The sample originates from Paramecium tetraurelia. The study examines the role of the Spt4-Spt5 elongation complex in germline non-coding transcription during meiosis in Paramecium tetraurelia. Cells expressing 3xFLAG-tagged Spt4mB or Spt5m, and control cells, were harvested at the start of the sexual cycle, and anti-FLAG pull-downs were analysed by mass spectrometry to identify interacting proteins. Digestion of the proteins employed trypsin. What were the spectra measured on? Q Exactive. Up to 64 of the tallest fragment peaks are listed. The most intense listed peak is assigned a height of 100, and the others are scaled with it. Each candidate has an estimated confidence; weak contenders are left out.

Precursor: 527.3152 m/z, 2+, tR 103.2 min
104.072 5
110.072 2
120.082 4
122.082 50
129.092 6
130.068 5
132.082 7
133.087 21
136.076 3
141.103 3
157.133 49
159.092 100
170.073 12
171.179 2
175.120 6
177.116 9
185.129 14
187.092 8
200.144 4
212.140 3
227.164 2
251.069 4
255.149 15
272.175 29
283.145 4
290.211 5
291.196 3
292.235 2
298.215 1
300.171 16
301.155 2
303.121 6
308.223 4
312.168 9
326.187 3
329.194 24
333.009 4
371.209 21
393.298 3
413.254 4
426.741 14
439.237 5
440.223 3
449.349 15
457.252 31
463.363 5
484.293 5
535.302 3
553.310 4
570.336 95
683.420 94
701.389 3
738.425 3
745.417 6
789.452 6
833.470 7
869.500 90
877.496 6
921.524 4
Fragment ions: 175.12 (y1), 272.18 (y2), 329.19 (y3), 457.25 (y4), 570.34 (y5), 683.42 (y6), 869.50 (y7), 185.13 (b2), 371.21 (b3), 484.29 (b4), 255.15 (y2-NH3), 312.17 (y3-NH3), 440.22 (y4-NH3), 553.31 (y5-NH3), 426.74 (y7-NH3^2+), 157.13 (a2), 300.17 (LW internal), 413.25 (LWL internal), 159.09 (W immonium)
Proposed sequence: ALWLLQGPR
ID confidence: very high
Could also be: n/a
Molecular formula: C50H80N14O11; Bonds covered: 7 of 8; Protein: DNA/RNA-binding protein Alba-like domain-containing protein (GSPATT00033275001, A0BY05); Protein positions: 37-45; Protein's organism: Paramecium tetraurelia